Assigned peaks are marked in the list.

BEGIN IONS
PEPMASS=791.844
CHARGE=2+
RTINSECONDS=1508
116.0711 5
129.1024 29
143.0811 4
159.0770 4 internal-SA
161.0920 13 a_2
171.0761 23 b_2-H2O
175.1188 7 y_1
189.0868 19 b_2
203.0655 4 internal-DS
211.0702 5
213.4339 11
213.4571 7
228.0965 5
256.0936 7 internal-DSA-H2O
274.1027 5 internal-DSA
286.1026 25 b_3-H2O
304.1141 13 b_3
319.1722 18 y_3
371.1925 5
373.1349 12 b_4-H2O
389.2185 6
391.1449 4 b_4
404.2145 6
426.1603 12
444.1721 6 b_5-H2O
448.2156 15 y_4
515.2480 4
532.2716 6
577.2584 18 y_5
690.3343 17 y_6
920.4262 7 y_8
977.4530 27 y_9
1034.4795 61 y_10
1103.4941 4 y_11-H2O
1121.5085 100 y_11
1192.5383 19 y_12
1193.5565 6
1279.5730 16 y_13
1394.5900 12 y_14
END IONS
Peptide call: STDSASGGETLEESGR - 99%
PTMs: none
Theoretical neutral mass: 1581.6754 Da
Matched intensity: 80%
Residues whose order the peaks leave open: S1-T2, E9-T10, S14-G15

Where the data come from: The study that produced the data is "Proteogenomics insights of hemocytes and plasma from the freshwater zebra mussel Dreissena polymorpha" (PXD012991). Organism of origin: Dreissena polymorpha. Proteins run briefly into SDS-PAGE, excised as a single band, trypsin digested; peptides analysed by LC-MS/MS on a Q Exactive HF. Cleaved with trypsin.